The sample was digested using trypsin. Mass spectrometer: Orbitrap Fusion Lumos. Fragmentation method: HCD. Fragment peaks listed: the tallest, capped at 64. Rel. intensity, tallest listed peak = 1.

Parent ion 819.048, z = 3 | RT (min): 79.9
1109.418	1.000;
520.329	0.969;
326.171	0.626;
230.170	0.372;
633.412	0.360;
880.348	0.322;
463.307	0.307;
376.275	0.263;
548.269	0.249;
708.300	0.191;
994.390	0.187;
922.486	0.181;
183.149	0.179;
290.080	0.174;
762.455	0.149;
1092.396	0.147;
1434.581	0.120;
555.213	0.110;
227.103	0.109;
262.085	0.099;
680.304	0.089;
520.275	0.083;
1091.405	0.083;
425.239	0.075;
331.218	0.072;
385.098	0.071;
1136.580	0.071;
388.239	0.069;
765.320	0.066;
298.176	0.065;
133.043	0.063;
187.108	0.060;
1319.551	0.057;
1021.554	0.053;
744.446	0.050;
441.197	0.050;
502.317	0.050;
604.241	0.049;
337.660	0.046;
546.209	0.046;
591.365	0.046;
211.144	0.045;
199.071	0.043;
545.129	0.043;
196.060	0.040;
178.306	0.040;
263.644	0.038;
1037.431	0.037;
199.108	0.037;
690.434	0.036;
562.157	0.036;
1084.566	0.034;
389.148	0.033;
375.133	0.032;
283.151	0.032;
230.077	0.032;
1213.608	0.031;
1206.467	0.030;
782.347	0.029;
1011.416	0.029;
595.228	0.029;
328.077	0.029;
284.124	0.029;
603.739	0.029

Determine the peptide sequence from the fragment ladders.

Charge 3+ and m/z 819.048 put the neutral mass of the precursor at 2454.122 Da.

y series, C-terminal end first, starting from the mass of water plus a proton (19.018):
y1 376.275: +357.257 = K(+229.16)
y2 463.307: +87.032 = S
y3 520.329: +57.022 = G
y4 633.412: +113.083 = L/I
y5 762.455: +129.043 = E
y6 922.486: +160.031 = C(+57.02)
y7 1021.554: +99.068 = V
y8 1136.580: +115.026 = D
Final y -> MH+: 1318.55 = an unresolved gap

From the N-terminus, the b series, with one proton (1.007) as its origin:
b1 331.218: +330.211 = T with the terminal +229.16
b2 388.239: +57.021 = G
b3 548.269: +160.030 = C(+57.02)
b4 708.300: +160.031 = C(+57.02)
b5 765.320: +57.020 = G
b6 880.348: +115.028 = D
b7 994.390: +114.042 = N
b8 1109.418: +115.028 = D
b9 1206.467: +97.049 = P
b10 1319.551: +113.084 = L/I
b11 1434.581: +115.030 = D

This spectrum was matched to (tmt)-TGC(cam)C(cam)GDNDPIDVC(cam)EIGSK(tmt), which has a computed mass of 2454.123 Da. Caveat: nothing in these steps tells L from I.

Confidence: very strong
What each peak is: 376.275 y1, 463.307 y2, 520.329 y3, 633.412 y4, 762.455 y5, 922.486 y6, 1021.554 y7, 1136.580 y8, 331.218 b1, 388.239 b2, 548.269 b3, 708.300 b4, 765.320 b5, 880.348 b6, 994.390 b7, 1109.418 b8, 1206.467 b9, 1319.551 b10, 1434.581 b11, 502.317 y3-H2O, 744.446 y5-H2O, 1091.405 b8-H2O, 1092.396 b8-NH3, 520.275 a3, 680.304 a4, 183.149 int. PI-CO, 211.144 int. PI, 230.077 int. DN, 262.085 int. C(cam)E-CO, 290.080 int. C(cam)E, 326.171 int. DPI, 375.133 int. DVC(cam), 389.148 int. VC(cam)E, 425.239 int. PIDV, 441.197 int. DPID, 133.043 C(cam) immonium, 230.170 intact tag